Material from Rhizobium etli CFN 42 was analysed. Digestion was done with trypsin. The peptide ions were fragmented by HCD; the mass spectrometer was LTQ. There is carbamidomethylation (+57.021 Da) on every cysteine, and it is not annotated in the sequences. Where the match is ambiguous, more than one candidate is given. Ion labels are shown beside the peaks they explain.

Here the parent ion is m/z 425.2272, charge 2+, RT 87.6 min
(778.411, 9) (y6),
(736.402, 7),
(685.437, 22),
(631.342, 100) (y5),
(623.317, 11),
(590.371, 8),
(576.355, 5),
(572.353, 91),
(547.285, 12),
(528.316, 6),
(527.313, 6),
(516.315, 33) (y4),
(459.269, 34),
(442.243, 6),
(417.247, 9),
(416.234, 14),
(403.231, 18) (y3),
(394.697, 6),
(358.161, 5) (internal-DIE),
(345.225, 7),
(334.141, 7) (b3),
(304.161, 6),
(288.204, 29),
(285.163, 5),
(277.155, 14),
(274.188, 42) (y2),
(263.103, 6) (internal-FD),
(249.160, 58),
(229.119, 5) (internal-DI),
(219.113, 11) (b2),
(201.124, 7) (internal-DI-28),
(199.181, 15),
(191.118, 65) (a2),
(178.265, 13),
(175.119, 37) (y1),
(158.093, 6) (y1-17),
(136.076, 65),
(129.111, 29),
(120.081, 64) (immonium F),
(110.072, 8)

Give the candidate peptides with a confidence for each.
AFDIEVR (0.99)

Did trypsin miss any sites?
Missed cleavages: none.

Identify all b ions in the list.
b2 and b3.